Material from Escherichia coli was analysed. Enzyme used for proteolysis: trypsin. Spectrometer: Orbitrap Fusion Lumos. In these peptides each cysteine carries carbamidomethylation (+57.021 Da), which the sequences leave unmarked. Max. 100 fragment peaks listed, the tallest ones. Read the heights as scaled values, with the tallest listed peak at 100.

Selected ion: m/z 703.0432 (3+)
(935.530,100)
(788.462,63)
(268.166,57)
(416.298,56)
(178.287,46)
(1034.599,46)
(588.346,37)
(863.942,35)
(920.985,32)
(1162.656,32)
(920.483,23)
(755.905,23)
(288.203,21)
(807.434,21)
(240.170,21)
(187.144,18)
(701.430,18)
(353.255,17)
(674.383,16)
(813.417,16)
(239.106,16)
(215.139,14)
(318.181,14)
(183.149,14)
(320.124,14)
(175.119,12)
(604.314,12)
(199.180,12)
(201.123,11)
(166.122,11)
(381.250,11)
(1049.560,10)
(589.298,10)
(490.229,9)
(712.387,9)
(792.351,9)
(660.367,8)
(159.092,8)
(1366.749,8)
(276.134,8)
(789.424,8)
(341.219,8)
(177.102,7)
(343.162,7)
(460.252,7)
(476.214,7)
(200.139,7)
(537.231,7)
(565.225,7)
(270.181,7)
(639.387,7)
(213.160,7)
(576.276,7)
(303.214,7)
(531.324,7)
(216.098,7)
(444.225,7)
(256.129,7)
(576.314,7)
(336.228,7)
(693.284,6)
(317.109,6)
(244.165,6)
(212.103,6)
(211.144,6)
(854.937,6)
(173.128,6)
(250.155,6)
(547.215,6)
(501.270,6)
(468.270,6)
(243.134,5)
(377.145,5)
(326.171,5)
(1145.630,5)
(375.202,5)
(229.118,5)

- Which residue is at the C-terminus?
  K (lysine).

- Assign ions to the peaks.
  173.128 = internal SL-28; 183.149 = internal PI-28; 187.144 = internal LT-28; 200.139 = y3-17^2; 201.123 = internal SL; 211.144 = internal PI; 215.139 = internal LT; 229.118 = internal DI; 240.170 = a3; 250.155 = b3-18; 268.166 = b3; 276.134 = internal FQ; 303.214 = y2; 317.109 = internal DSGG; 353.255 = a4; 375.202 = internal FQV; 381.250 = b4; 416.298 = y3; 468.270 = y8^2; 531.324 = y4; 588.346 = y5; 701.430 = y6; 712.387 = y13^2; 755.905 = y14^2; 788.462 = y7; 813.417 = y15^2; 854.937 = y16-18^2; 863.942 = y16^2; 920.483 = y17^2; 920.985 = y17^2 isotope; 935.530 = y8; 1034.599 = y9; 1145.630 = y10-17; 1162.656 = y10; 1366.749 = y12

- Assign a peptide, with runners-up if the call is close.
  GPILTDSGGFQVFSLGDIRK (prob. 0.99)

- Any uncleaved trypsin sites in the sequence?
  The missed-cleavage count is 1, with no cut after R19.

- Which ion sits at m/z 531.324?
  m/z 531.324 is due to y4, that is, the last 4 residues (DIRK), charge 1+.

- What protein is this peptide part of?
  Queuine tRNA-ribosyltransferase (tgt, P0A849), residues 84 to 103.

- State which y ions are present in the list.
  y2, y3, y4, y5, y6, y7, y8, y9, y10, y12, y13, y14, y15, y16 and y17.